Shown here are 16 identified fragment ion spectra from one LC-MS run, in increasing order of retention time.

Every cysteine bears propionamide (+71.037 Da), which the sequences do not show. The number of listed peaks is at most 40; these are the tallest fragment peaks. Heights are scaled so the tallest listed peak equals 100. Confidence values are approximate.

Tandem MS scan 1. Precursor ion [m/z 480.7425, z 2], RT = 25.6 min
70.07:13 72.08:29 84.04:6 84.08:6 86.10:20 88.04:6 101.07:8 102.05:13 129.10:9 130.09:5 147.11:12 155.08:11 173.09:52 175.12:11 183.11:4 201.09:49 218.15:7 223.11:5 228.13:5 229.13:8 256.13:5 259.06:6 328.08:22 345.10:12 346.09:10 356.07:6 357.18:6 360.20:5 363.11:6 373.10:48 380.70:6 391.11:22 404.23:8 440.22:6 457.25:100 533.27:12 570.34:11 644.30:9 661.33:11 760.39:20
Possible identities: {"AEVQEWAK": "confident, 99%"}
Mods: none
Cleavages seen: 6 of 7
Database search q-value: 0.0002
From protein: Solute carrier family 17 member 1 (SLC17A1, F1N6Z8)
Organism: Bos taurus
Observed mass: 959.470 Da
Stretches of unproven order: A1-E2
Peaks accounted for: [(72.08, "V immonium"), (84.04, "E-H2O immonium"), (84.08, "K-NH3 immonium"), (101.07, "Q immonium"), (102.05, "E immonium"), (129.10, "y1-H2O"), (130.09, "y1-NH3"), (147.11, "y1"), (173.09, "a2"), (201.09, "b2"), (218.15, "y2"), (357.18, "int EVQ"), (380.70, "y6^2+"), (404.23, "y3"), (533.27, "y4"), (644.30, "y5-NH3"), (661.33, "y5"), (760.39, "y6")]

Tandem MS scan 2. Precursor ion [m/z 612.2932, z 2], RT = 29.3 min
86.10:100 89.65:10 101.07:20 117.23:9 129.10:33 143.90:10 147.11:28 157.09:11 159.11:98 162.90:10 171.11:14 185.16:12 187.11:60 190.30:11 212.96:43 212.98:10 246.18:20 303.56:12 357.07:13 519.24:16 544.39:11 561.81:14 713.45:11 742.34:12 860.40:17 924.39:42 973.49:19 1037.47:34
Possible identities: {"SVLGEM(ox)ETDVK": "probable, 90%"}
Mods: oxidation on M6
Cleavages seen: 4 of 10
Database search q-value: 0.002
From protein: Cullin 7 (CUL7, E1BK00)
Organism: Bos taurus
Observed mass: 1222.572 Da
Stretches of unproven order: S1-V2, G4-D9
Peaks accounted for: [(86.10, "L/I immonium"), (129.10, "y1-H2O"), (147.11, "y1"), (159.11, "a2"), (171.11, "int LG"), (187.11, "b2"), (246.18, "y2"), (519.24, "y9^2+"), (860.40, "y8-CH4SO"), (924.39, "y8"), (973.49, "y9-CH4SO"), (1037.47, "y9")]

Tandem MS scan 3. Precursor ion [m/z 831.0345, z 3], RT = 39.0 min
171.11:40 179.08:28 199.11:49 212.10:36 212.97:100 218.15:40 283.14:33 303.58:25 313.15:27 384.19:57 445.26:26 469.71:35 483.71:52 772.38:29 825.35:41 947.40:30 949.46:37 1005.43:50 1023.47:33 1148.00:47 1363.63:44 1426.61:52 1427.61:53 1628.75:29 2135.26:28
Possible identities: {"TPNAVDGCHVSCSELM(ox)ENDIAK": "probable, 90%"}
Mods: oxidation on M16
Cleavages seen: 8 of 21
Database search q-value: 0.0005
Observed mass: 2490.082 Da
Stretches of unproven order: T1-P2, V5-D6, G7-H9, S11-E14, L15-I20, A21-K22
Peaks accounted for: [(171.11, "a2"), (199.11, "b2"), (212.10, "int PN"), (218.15, "y2"), (283.14, "int PNA"), (313.15, "b3"), (384.19, "b4"), (483.71, "b9^2+"), (772.38, "y7-CH4SO"), (825.35, "precursor-NH3^3+"), (947.40, "y16^2+"), (949.46, "y8"), (1426.61, "y12"), (1427.61, "y12 isotope")]

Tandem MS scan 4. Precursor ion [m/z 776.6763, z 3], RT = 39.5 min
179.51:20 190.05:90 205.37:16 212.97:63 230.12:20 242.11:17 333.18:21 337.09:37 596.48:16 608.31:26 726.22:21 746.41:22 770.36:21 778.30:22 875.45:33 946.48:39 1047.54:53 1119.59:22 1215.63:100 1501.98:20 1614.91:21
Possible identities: {"(ac)-M(ox)M(ox)CGGTSATQPATAETQAIADK": "probable, 90%"}
Mods: acetylation on the N-terminus, oxidation on M1 and oxidation on M2
Cleavages seen: 9 of 21
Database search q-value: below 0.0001
Observed mass: 2327.007 Da
Stretches of unproven order: C3-T6, S7-Q10, P11-A12, T16-I19, A20-K22
Peaks accounted for: [(190.05, "b1"), (230.12, "int TQ"), (333.18, "y3"), (337.09, "b2"), (608.31, "y12^2+"), (726.22, "b6"), (746.41, "y7"), (875.45, "y8"), (946.48, "y9"), (1047.54, "y10"), (1215.63, "y12")]

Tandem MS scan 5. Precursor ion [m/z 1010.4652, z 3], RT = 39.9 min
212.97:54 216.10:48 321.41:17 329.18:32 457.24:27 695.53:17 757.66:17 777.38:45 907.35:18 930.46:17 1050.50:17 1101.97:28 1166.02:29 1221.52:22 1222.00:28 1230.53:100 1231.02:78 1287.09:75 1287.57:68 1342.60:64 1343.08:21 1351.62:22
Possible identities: {"SGALQIEQSEESDQGKYECVATNSAGTR": "probable, 90%"}
Mods: only the fixed ones
Cleavages seen: 9 of 27
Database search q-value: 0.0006
From protein: protein-tyrosine-phosphatase (PTPRD, A0A3Q1M422)
Organism: Bos taurus
Observed mass: 3028.374 Da
Stretches of unproven order: S1-A3, S9-K16, Y17-E18, C19-V20, A21-R28
Peaks accounted for: [(216.10, "b3"), (329.18, "b4"), (457.24, "b5"), (777.38, "y8"), (1050.50, "y10"), (1101.97, "y20^2+"), (1166.02, "y21^2+"), (1221.52, "y22-H2O^2+"), (1222.00, "y22-NH3^2+"), (1230.53, "y22^2+"), (1287.09, "y23^2+"), (1342.60, "y12")]

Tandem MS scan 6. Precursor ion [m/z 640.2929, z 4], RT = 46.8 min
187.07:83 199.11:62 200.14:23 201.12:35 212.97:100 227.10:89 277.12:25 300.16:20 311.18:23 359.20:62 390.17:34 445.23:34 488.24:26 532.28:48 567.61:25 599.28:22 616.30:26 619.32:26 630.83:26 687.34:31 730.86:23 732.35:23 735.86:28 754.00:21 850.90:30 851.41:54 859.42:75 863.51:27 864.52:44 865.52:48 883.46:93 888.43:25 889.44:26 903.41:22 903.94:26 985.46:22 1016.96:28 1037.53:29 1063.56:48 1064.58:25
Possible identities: {"DALPEYSTFDM(ox)NM(ox)KPVAQEPSR": "probable, 90%"}
Mods: oxidation on M11 and oxidation on M13
Cleavages seen: 8 of 21
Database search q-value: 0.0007
From protein: Large ribosomal subunit protein bL19m (MRPL19, Q2HJI0)
Organism: Bos taurus
Observed mass: 2557.142 Da
Stretches of unproven order: D1-A2, P4-E5, Y6-K14, P15-V16, P20-R22
Peaks accounted for: [(187.07, "b2"), (300.16, "b3"), (359.20, "y3"), (488.24, "y4"), (599.28, "y5-NH3"), (616.30, "y5"), (687.34, "y6"), (883.46, "y8"), (1016.96, "y17^2+")]

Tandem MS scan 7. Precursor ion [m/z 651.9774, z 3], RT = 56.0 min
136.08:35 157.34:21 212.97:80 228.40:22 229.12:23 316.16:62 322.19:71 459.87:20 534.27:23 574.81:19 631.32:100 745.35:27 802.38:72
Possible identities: {"IDSAATSTYELGNPPDFR": "probable, 90%"}
Mods: none
Cleavages seen: 6 of 17
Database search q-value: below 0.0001
From protein: Low molecular weight phosphotyrosine protein phosphatase (ACP1, H9GW34)
Organism: Bos taurus
Observed mass: 1952.910 Da
Stretches of unproven order: I1-D2, S3-L11, P15-D16, F17-R18
Peaks accounted for: [(136.08, "Y immonium"), (229.12, "b2"), (316.16, "y5^2+"), (322.19, "y2"), (534.27, "y4"), (631.32, "y5"), (745.35, "y6"), (802.38, "y7")]

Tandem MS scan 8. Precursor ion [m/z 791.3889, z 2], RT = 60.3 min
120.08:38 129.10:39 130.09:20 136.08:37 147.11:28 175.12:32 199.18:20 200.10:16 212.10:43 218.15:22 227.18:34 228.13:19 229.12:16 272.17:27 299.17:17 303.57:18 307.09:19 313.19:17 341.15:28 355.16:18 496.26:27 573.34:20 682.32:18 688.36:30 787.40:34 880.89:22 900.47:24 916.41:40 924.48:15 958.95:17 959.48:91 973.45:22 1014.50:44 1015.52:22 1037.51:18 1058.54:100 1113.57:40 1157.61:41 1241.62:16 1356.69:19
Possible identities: {"NPEQVNLYQFMAK": "confident, 99%"}
Mods: none
Cleavages seen: 8 of 12
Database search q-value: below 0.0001
From protein: Methionine--tRNA ligase, cytoplasmic (MARS1, Q2T9L8)
Organism: Bos taurus
Observed mass: 1580.763 Da
Stretches of unproven order: N1-P2, L7-Q9, F10-M11
Peaks accounted for: [(120.08, "F immonium"), (129.10, "y1-H2O"), (130.09, "y1-NH3"), (136.08, "Y immonium"), (147.11, "y1"), (212.10, "b2"), (218.15, "y2"), (341.15, "b3"), (496.26, "y4"), (682.32, "b6"), (900.47, "y7"), (1014.50, "y8"), (1113.57, "y9"), (1241.62, "y10")]
Looks chimeric with: ILAQVVGDVDTSLPR [z=2] - y1 175.12, b2 227.18, y2 272.17, y5 573.34, y6 688.36, y9 959.48, y10 1058.54, y11 1157.61

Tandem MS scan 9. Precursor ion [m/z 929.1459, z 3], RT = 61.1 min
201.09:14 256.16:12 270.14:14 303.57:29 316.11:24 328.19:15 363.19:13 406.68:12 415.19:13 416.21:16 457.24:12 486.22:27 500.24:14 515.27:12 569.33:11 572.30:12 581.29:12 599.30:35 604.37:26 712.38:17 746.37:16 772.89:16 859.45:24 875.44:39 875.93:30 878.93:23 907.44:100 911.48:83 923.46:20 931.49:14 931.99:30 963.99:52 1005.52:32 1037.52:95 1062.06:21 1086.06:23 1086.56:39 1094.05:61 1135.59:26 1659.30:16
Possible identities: {"LAAEDVIFIGPDTHAIQAM(ox)GDKIESK": "probable, 90%"}
Mods: oxidation on M19
Cleavages seen: 12 of 25
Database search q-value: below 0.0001
From protein: Propionyl-CoA carboxylase alpha chain, mitochondrial (PCCA, A0A3Q1LYL5)
Organism: Bos taurus
Observed mass: 2784.416 Da
Stretches of unproven order: L1-A3, E4-D5, P11-D12, T13-A18, G20-D21, K22-I23, E24-K26
Peaks accounted for: [(201.09, "int AE"), (256.16, "b3"), (316.11, "int AED"), (328.19, "int DVI"), (363.19, "y3"), (415.19, "int AEDV"), (500.24, "b5"), (581.29, "b6-H2O"), (599.30, "b6"), (604.37, "y5"), (712.38, "b7"), (772.89, "y14^2+"), (859.45, "b8"), (875.44, "y17-CH4SO^2+"), (878.93, "y16^2+"), (907.44, "y17^2+"), (923.46, "y8"), (931.99, "b18^2+"), (963.99, "y18^2+"), (1005.52, "b19^2+"), (1037.52, "y19^2+"), (1062.06, "y20-CH4SO^2+"), (1094.05, "y20^2+")]

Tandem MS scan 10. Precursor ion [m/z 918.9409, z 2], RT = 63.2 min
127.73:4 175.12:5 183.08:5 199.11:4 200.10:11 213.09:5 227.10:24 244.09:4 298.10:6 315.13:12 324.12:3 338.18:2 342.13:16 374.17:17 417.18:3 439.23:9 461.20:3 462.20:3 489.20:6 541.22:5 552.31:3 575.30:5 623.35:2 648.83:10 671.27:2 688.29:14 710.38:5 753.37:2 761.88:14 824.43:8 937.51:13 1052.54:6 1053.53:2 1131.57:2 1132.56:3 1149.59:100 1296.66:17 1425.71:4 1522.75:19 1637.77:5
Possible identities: {"AQDPEFPDLNSAITYR": "confident, 99%"}
Mods: none
Cleavages seen: 14 of 15
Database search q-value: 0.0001
From protein: Cadherin-related family member 5 (CDHR5, A7E2Z4)
Organism: Bos taurus
Observed mass: 1835.867 Da
Stretches of unproven order: A1-Q2
Peaks accounted for: [(175.12, "y1"), (183.08, "b2-NH3"), (199.11, "int PE-CO"), (200.10, "b2"), (213.09, "int DP"), (227.10, "int PE"), (244.09, "int QD"), (298.10, "b3-NH3"), (315.13, "b3"), (324.12, "int DPE-H2O"), (338.18, "y2"), (342.13, "int DPE"), (374.17, "int PEF"), (439.23, "y3"), (489.20, "int DPEF"), (541.22, "b5"), (552.31, "y4"), (575.30, "y10^2+"), (623.35, "y5"), (648.83, "y11^2+"), (671.27, "b6-NH3"), (688.29, "b6"), (710.38, "y6"), (753.37, "y13-NH3^2+"), (761.88, "y13^2+"), (824.43, "y7"), (937.51, "y8"), (1052.54, "y9"), (1131.57, "y10-H2O"), (1132.56, "y10-NH3"), (1149.59, "y10"), (1296.66, "y11"), (1425.71, "y12"), (1522.75, "y13"), (1637.77, "y14")]

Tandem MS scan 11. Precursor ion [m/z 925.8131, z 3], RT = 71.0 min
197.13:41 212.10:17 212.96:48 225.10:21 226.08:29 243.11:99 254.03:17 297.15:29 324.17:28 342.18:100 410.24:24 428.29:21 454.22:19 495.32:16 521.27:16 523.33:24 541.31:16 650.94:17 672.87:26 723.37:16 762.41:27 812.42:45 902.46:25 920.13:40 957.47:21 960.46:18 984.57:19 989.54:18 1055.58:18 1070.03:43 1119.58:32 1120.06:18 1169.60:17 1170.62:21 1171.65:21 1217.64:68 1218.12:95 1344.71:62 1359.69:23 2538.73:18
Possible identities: {"QNVPVVNITYDSTPEEVKTWLQSK": "probable, 90%"}
Mods: none
Cleavages seen: 7 of 23
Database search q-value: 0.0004
From protein: Epidermal growth factor receptor kinase substrate 8 (EPS8, A0A3Q1M2P8)
Organism: Bos taurus
Observed mass: 2774.417 Da
Stretches of unproven order: Q1-N2, P4-V5, N7-S12, P14-K18, T19-K24
Peaks accounted for: [(197.13, "int VP"), (225.10, "b2-H2O"), (226.08, "b2-NH3"), (243.11, "b2"), (324.17, "b3-H2O"), (342.18, "b3"), (410.24, "int NVPV"), (521.27, "b5-NH3"), (672.87, "y11^2+"), (723.37, "y12^2+"), (762.41, "y6"), (920.13, "precursor-NH3^3+"), (1070.03, "y18^2+"), (1119.58, "y19^2+"), (1217.64, "y21^2+"), (1344.71, "y11")]

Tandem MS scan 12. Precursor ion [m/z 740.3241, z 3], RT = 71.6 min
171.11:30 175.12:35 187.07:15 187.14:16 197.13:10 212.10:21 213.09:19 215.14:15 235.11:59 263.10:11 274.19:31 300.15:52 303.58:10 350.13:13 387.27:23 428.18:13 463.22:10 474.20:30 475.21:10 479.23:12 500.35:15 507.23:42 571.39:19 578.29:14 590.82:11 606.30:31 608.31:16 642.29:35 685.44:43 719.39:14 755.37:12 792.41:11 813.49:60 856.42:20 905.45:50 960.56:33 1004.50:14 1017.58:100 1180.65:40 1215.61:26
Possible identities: {"DFPDFNPSQDAETLYNAM(ox)K": "probable, 90%"}
Mods: oxidation on M18
Cleavages seen: 5 of 18
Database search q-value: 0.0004
From protein: Annexin A6 (ANXA6, P79134)
Organism: Bos taurus
Observed mass: 2217.950 Da
Stretches of unproven order: D1-F2, P3-E12, N16-K19
Peaks accounted for: [(235.11, "a2"), (263.10, "b2"), (479.23, "y4"), (578.29, "y5-CH4SO"), (642.29, "y5"), (755.37, "y6"), (856.42, "y7")]
Looks chimeric with: LGEYGFQNALIVR [z=2] - b2 171.11, y1 175.12, y2 274.19, b3 300.15, y3 387.27, b4 463.22, y4 500.35, y5 571.39, y6 685.44, y7 813.49, y8 960.56, y9 1017.58, y10 1180.65

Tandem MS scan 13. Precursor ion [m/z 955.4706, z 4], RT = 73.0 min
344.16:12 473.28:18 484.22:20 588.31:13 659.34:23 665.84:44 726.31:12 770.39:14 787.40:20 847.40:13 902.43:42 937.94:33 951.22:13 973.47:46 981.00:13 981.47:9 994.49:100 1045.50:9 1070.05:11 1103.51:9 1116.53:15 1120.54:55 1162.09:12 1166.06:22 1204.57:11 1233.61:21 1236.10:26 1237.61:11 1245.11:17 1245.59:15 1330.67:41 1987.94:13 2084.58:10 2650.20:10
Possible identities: {"AFITHGGSNGVYEAIYHGIPM(ox)VGTPLFADQADNIAR": "probable, 90%"}
Mods: oxidation on M21
Cleavages seen: 15 of 35
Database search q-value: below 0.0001
Observed mass: 3817.853 Da
Stretches of unproven order: A1-Y12, E13-Y16, H17-G18, P20-M21, G23-T24, N33-R36
Peaks accounted for: [(344.16, "int PM(ox)V"), (473.28, "y4"), (588.31, "y5"), (659.34, "y6"), (665.84, "y12^2+"), (770.39, "y7-NH3"), (787.40, "y7"), (902.43, "y8"), (937.94, "b18^2+"), (951.22, "precursor-NH3^4+"), (973.47, "y9"), (994.49, "b19^2+"), (1070.05, "y20^2+"), (1103.51, "y10-NH3"), (1116.53, "b21^2+"), (1120.54, "y10"), (1166.06, "b22^2+"), (1204.57, "b12"), (1233.61, "y11"), (1236.10, "b24-H2O^2+"), (1245.11, "b24^2+"), (1330.67, "y12"), (1987.94, "b19")]

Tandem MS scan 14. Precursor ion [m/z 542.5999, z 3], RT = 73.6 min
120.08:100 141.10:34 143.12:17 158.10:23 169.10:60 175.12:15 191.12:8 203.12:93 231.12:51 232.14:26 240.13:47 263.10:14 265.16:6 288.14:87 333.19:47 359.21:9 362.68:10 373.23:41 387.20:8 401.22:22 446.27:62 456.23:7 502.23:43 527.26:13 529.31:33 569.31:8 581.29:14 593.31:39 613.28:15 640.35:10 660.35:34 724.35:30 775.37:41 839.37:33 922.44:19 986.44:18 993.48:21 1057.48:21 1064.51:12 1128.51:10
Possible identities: {"MVGIPAAFDMM(ox)LTGR": "probable, 95%"}
Mods: oxidation on M11
Cleavages seen: 13 of 14
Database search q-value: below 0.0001
From protein: enoyl-CoA hydratase (HADHA, A0A3Q1NDR1)
Organism: Bos taurus
Observed mass: 1624.778 Da
Stretches of unproven order: M1-V2
Peaks accounted for: [(120.08, "F immonium"), (141.10, "int PA-CO"), (169.10, "int PA"), (175.12, "y1"), (203.12, "a2"), (231.12, "b2"), (232.14, "y2"), (240.13, "int PAA"), (263.10, "int FD"), (288.14, "b3"), (333.19, "y3"), (362.68, "y6^2+"), (373.23, "a4"), (387.20, "int PAAF"), (401.22, "b4"), (446.27, "y4"), (502.23, "int PAAFD"), (529.31, "y5-CH4SO"), (569.31, "b6"), (581.29, "y11-CH4SO^2+"), (593.31, "y5"), (613.28, "y11^2+"), (640.35, "b7"), (660.35, "y6-CH4SO"), (724.35, "y6"), (775.37, "y7-CH4SO"), (839.37, "y7"), (922.44, "y8-CH4SO"), (986.44, "y8"), (993.48, "y9-CH4SO"), (1057.48, "y9"), (1064.51, "y10-CH4SO"), (1128.51, "y10")]

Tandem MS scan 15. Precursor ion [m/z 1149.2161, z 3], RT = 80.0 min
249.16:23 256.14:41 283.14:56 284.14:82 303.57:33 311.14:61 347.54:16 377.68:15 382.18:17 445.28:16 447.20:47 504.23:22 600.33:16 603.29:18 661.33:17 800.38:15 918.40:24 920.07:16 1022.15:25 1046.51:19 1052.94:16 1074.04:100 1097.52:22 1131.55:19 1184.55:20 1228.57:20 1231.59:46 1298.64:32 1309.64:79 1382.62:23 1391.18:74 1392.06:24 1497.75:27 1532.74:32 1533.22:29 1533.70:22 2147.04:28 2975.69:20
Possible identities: {"YFAPWYGVAEDPVTGSAHTVLSSYWSEQLGK": "probable, 90%"}
Mods: none
Cleavages seen: 11 of 30
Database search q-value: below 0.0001
From protein: Phenazine biosynthesis-like domain-containing protein (PBLD, Q2HJF4)
Organism: Bos taurus
Observed mass: 3444.626 Da
Stretches of unproven order: Y1-F2, P4-W5, G7-V8, A9-E10, P12-H18, T19-L21, S23-E27, Q28-K31
Peaks accounted for: [(256.14, "int PW-CO"), (283.14, "a2"), (284.14, "int PW"), (311.14, "b2"), (382.18, "b3"), (445.28, "y4"), (447.20, "int PWY"), (603.29, "int PWYGV"), (1074.04, "y20^2+"), (1097.52, "y9"), (1131.55, "b21^2+"), (1184.55, "b10"), (1231.59, "y23^2+"), (1309.64, "y25^2+"), (1391.18, "y26^2+"), (1497.75, "y13"), (1532.74, "y28^2+"), (2147.04, "y20")]

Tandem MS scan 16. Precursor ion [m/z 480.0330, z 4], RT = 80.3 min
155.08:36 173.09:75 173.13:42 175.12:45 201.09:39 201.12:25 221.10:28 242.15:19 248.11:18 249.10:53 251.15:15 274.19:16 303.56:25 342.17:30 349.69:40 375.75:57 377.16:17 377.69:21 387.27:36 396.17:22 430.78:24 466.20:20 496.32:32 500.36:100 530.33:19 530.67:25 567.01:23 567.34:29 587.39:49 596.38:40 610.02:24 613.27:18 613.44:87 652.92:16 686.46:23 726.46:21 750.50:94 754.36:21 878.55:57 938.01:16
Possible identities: {"AEQHFLSILQHLLLVR": "confident, 99%"}
Mods: none
Cleavages seen: 13 of 15
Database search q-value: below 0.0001
From protein: Diaphanous related formin 1 (DIAPH1, A0ABI0NVG4)
Organism: Bos taurus
Observed mass: 1916.103 Da
Stretches of unproven order: A1-E2, S7-I8
Peaks accounted for: [(173.09, "a2"), (173.13, "int LS-CO"), (175.12, "y1"), (201.09, "b2"), (201.12, "int LS"), (242.15, "int LQ"), (251.15, "int HL"), (274.19, "y2"), (375.75, "y6^2+"), (387.27, "y3"), (466.20, "b4"), (496.32, "y8^2+"), (500.36, "y4"), (530.33, "y13^3+"), (530.67, "y13^3+ isotope"), (596.38, "y10^2+"), (613.27, "b5"), (613.44, "y5"), (652.92, "y11^2+"), (726.46, "y12^2+"), (750.50, "y6"), (878.55, "y7")]

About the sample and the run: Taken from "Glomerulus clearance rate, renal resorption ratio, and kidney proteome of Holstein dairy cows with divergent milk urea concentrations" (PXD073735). Organism(s): Bos taurus. Recorded for this sample: strain: German Holstein; material: kidney cortex and medulla; medium: total mixed ration, 15% crude protein. Proteins were cut into peptides with trypsin. Measurements were performed with Q Exactive HF as the instrument.